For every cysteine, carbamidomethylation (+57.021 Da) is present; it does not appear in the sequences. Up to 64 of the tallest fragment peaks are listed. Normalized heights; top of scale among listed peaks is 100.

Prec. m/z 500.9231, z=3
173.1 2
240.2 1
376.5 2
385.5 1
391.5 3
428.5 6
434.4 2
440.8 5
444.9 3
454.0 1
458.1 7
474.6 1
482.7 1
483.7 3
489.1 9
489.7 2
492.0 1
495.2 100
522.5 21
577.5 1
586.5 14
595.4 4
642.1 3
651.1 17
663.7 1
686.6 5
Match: EAEKYERPVHSR
Match confidence: 0.99
Other possibilities: none
Modifications: none
Calculated monoisotopic mass: 1499.7481 Da
Precursor mass error: -0.4 ppm
Matched intensity: 80%
Bonds covered: 6 of 11
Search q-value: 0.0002
Precursor neutral mass: 1499.747 Da
Order not fixed by the main ion series: E6-R7, P8-R12
Annotation:
173.1 2 ?
240.2 1 ?
376.5 2 ?
385.5 1 ?
391.5 3 y9+++
428.5 6 ?
434.4 2 y10+++
440.8 5 y7++
444.9 3 b7-H2O++
454.0 1 ?
458.1 7 ?
474.6 1 ?
482.7 1 ?
483.7 3 ?
489.1 9 ?
489.7 2 ?
492.0 1 ?
495.2 100 prec-H2O+++
522.5 21 y8++
577.5 1 ?
586.5 14 y9++
595.4 4 y5+
642.1 3 ?
651.1 17 y10++
663.7 1 ?
686.6 5 y11++

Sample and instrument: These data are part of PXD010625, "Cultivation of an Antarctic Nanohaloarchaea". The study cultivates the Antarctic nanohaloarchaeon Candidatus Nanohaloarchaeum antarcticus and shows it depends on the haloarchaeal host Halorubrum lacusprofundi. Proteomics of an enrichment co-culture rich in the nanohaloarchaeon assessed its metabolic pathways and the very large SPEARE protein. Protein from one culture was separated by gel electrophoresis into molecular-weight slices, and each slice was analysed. Conditions of this sample: run type: fraction series; organism: Candidatus Nanohaloarchaeum antarcticus with Halorubrum lacusprofundi (enrichment co-culture); material: cells (whole cell protein extract); extract: SDS-PAGE gel slice, in-gel trypsin digest; fraction: gel slice 95-175 kDa. Protein cleavage by trypsin. The data come from Orbitrap Fusion Lumos. Low-resolution MS/MS; allow 0.5 m/z on fragment masses.